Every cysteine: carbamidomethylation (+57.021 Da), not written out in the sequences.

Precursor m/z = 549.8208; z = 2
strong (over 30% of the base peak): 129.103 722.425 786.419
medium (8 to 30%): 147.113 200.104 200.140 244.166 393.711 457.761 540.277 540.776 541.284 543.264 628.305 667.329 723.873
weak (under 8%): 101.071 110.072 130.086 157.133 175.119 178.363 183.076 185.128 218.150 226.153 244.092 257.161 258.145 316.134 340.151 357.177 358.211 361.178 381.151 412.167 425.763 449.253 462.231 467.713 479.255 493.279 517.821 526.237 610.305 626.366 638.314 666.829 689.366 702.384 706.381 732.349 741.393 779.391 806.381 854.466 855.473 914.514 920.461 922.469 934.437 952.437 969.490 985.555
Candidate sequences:
#1 LAKPAM(+15.99)LNPK: 0.99
Modifications: oxidation on M6
Formula: C49H87N13O13S
Precursor error: +0.3 ppm
Intensity explained: 61%
Bond coverage: 7 of 9
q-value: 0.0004
Protein match: Probable inactive serine protease 37 (PRSS37, A4D1T9)
Protein positions: 105-114
Protein's organism: Homo sapiens
Neutral mass: 1097.627 Da
Residues whose order the peaks leave open: A5-L7
Fragment assignments: 147.11 y1, 244.17 y2, 358.21 y3, 689.37 y6, 786.42 y7, 393.71 y7^2+, 914.51 y8, 457.76 y8^2+, 985.56 y9, 493.28 y9^2+, 185.13 b2, 855.47 b8, 129.10 y1-H2O, 130.09 y1-NH3, 226.15 y2-H2O, 722.43 y7-CH4SO, 425.76 y8-CH4SO^2+, 449.25 y8-NH3^2+, 157.13 a2, 517.82 precursor-CH4SO^2+, 316.13 int(PAM(+15.99)), 543.26 int(PAM(+15.99)LN)

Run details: Sample: Homo sapiens. Conditions of this sample: material: sperm; extract: acid-extracted protamines, gel bands of protamine 1 and 2. The proteins underwent trypsin digestion. Data were collected on Orbitrap Fusion Lumos.